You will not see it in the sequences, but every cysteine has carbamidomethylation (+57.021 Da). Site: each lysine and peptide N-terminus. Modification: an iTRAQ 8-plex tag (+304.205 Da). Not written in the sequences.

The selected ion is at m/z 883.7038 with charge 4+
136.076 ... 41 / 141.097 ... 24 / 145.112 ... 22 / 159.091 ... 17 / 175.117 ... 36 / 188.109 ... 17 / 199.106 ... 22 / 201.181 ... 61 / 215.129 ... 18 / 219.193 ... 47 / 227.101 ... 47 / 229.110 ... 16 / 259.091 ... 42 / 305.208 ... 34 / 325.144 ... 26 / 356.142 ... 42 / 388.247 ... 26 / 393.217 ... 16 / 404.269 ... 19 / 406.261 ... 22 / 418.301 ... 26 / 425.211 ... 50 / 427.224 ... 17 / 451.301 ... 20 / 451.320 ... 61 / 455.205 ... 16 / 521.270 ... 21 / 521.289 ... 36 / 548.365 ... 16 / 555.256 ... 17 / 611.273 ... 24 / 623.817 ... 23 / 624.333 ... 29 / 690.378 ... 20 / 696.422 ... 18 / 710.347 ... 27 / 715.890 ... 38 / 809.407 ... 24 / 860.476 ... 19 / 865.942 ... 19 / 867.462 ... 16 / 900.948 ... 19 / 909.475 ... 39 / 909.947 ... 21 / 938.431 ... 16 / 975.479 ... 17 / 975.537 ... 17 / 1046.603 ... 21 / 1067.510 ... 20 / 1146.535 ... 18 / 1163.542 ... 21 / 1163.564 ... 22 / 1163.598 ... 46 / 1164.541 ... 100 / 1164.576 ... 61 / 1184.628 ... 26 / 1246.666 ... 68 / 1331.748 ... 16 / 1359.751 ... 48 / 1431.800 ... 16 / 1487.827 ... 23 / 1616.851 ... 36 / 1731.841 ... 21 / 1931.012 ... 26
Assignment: TDSRPSIANLAGENSIIDN[-17.0265]LPEEVVANSYR, probability 30%
Precursor neutral mass: 3530.786 Da
Assignments:
- 175.117: y1
- 425.211: y3
- 1163.564: y10
- 975.479: y27³⁺
- 406.261: b1
- 521.289: b2
- 1246.666: b9
- 1359.751: b10
- 715.890: b11²⁺
- 1487.827: b12
- 1616.851: b13
- 865.942: b14²⁺
- 909.475: b15²⁺
- 1931.012: b16
- 1146.535: y10-NH3
- 900.948: b15-NH3²⁺
- 1331.748: a10
- 356.142: internal-PEE
- 136.076: imm Y

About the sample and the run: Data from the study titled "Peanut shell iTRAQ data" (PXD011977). The sample analysed here came from Arachis hypogaea. The proteins had been digested by trypsin. Tandem mass spectra were obtained on TripleTOF 5600.